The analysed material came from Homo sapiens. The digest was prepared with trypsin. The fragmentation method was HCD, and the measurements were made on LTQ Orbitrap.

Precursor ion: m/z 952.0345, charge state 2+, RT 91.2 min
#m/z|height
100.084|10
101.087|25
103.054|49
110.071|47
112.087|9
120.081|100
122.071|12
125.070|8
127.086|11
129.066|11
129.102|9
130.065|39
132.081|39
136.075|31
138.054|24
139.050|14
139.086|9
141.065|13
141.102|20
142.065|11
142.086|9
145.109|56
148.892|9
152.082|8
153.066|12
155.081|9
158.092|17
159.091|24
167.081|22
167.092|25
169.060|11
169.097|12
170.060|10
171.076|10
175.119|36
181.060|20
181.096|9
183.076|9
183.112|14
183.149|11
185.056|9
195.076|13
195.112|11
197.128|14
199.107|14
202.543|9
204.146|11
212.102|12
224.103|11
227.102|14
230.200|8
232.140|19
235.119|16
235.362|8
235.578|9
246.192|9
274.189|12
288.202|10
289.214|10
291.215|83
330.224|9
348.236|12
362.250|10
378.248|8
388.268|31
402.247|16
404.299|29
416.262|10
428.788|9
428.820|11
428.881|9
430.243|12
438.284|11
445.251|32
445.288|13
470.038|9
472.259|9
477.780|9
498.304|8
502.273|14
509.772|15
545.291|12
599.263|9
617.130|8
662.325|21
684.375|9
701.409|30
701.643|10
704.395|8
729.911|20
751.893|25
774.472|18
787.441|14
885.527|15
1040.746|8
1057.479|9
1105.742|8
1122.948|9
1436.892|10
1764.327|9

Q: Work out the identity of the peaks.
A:
y1 175.119
y2 288.202
y5 701.409
y7 885.527
y11^2 729.911
b1 232.140
b3 445.251
b4 502.273
b5 774.472
b7^2 509.772
b8^2 545.291
b11^2 751.893
y1-NH3 158.092
y4-NH3 498.304
y5-NH3 684.375
a1 204.146
imm(R-NH3) 112.087
imm(W) 159.091
tag ion 145.109

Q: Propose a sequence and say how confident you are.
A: (itraq4)-SVNGK(itraq4)EDAIWNLLR (confidence 99%)

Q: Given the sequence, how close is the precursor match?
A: Taking 952.0356 as the calculated m/z, the error equals -1.2 ppm.

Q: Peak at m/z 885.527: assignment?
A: At m/z 885.527 the ion is y7, which denotes the last 7 residues (AIWNLLR), charge 1+.